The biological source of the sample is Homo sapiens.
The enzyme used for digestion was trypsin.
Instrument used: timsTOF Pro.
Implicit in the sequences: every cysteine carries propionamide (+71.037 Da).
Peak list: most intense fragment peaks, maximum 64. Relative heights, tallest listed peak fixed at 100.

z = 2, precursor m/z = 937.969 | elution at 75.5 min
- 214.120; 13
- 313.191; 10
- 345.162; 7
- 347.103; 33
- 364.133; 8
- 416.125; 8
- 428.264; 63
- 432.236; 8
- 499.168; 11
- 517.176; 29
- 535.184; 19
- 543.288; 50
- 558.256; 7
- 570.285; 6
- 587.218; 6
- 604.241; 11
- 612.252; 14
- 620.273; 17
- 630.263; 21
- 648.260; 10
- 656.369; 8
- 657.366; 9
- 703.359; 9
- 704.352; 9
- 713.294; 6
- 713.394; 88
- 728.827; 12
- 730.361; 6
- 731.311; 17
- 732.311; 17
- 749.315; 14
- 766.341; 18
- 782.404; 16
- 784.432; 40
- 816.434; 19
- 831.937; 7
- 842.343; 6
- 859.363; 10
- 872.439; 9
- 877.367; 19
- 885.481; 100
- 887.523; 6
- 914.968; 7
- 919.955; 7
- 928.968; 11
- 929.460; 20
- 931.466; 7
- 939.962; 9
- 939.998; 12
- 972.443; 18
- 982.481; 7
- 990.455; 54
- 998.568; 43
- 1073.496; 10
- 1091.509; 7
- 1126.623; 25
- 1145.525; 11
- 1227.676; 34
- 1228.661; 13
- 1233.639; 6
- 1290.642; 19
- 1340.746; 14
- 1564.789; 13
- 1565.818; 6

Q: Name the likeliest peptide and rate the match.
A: CGDSTLTQITAGLDPVGR
P(correct): 99%

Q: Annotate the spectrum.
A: y9 (885.481); y7 (713.394); y4 (428.264); b9 (990.455); y5 (543.288); y10 (998.568); y8 (784.432); y12 (1227.676); b3 (347.103); b5-H2O (517.176); y11 (1126.623); b6-H2O (630.263); parent-NH3++ (929.460); b5 (535.184); b8 (877.367); b9-H2O (972.443); a6 (620.273); b7-H2O (731.311); b7 (749.315); y13 (1340.746); parent-H2O++ (928.968); b11-NH3 (1145.525); b10-H2O (1073.496); b8-H2O (859.363); b6 (648.260); b4-H2O (416.125); y6 (656.369); b10 (1091.509)

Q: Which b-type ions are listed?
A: b3, b5, b6, b7, b8, b9 and b10.

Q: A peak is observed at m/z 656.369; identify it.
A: m/z 656.369 represents y6, namely the last 6 residues (LDPVGR), charge 1+.

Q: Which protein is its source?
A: Guanine nucleotide-binding protein G(I)/G(S)/G(T) subunit beta-2 (GNB2, P62879), residues 25 to 42.

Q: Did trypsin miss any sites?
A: Count: 0.